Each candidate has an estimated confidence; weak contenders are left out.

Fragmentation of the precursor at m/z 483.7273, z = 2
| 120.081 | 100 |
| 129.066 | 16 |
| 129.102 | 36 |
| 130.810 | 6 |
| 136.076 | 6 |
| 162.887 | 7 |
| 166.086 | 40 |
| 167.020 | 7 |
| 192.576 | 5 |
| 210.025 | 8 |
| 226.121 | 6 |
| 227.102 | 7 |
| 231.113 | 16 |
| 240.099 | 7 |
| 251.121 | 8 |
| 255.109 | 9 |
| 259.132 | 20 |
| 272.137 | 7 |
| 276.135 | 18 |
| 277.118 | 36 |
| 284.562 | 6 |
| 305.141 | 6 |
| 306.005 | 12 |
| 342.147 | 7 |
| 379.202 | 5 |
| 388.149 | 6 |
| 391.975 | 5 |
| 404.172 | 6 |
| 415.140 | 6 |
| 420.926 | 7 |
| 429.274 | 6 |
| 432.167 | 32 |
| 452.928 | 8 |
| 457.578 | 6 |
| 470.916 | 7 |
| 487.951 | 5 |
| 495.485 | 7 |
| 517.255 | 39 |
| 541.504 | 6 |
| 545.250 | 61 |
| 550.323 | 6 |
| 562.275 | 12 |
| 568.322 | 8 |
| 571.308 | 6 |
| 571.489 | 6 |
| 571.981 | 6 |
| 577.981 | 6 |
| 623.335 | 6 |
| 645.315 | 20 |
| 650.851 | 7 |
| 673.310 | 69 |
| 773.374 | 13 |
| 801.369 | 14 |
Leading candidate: DRC[Carbamidomethyl]LQQF, confident, 99%
Mods: carbamidomethylation on C3
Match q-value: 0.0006
Source protein: Tubulin gamma chain (LOC113497039, A0A7E5VVX2)
Protein's organism: Trichoplusia ni
Order taken from the database: D1-R2
Peak labels: 120.08 is immonium F, 166.09 is y1, 255.11 is b2-NH3, 272.14 is b2, 276.14 is y2-H2O, 277.12 is y2-NH3, 404.17 is a3, 415.14 is b3-NH3, 432.17 is b3, 517.26 is a4, 545.25 is b4, 645.32 is a5, 673.31 is b5, 773.37 is a6, 801.37 is b6

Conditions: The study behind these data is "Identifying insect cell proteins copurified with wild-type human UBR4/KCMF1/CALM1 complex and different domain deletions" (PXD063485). The sample was prepared from Trichoplusia ni. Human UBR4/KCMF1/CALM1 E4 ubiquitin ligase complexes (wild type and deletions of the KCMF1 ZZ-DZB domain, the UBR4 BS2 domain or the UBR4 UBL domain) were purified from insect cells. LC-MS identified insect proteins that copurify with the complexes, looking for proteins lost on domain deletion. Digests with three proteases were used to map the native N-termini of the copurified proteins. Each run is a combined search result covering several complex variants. Conditions of this sample: strain: High Five cells; material: purified recombinant human UBR4/KCMF1/CALM1 complex with copurified insect proteins; extract: HisTrap affinity and size-exclusion purification. Digest: Asp-N. Measured on Orbitrap Exploris 480 (HCD).